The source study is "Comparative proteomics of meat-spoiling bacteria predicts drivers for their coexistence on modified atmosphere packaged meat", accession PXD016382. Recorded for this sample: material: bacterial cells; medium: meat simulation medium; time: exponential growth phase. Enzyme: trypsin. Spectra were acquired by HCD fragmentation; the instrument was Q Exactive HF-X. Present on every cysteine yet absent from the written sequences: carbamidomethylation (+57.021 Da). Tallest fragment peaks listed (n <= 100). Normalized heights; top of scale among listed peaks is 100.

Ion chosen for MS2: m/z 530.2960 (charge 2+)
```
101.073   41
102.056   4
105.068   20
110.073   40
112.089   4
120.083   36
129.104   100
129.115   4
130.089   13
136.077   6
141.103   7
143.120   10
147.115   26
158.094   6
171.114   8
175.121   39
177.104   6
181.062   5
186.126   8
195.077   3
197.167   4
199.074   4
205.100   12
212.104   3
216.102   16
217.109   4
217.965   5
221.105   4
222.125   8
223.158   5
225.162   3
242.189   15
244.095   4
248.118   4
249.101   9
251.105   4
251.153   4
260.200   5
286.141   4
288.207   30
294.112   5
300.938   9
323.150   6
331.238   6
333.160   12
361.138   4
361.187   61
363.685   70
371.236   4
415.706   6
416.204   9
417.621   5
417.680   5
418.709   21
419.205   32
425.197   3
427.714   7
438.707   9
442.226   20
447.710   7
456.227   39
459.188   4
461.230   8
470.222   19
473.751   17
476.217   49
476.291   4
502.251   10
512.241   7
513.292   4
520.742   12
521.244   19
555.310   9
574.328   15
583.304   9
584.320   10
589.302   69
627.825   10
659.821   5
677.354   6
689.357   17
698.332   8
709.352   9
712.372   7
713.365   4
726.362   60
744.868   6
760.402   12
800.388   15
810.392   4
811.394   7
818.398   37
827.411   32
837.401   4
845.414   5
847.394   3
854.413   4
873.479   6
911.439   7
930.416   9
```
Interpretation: LKEN(deam)GADAIK
Confidence: fairly confident
PTMs: deamidation on N4; Formula: C45H78N12O17; Precursor error: +15.7 ppm; Backbone bonds with an ion: 7 of 9; Source protein: Tagatose 1,6-diphosphate aldolase (lacD, A0AAW9JY56); Taxon: Carnobacterium maltaromaticum; Measured neutral mass: 1058.577 Da; Residues the ladder does not order: G5-D7
Explained peaks:
102.056	imm E
129.104	y1-H2O
130.089	y1-NH3
147.115	y1
225.162	b2-NH3
242.189	b2
260.200	y2
331.238	y3
371.236	b3
473.751	y9++
574.328	y6
689.357	y7
800.388	b8
818.398	y8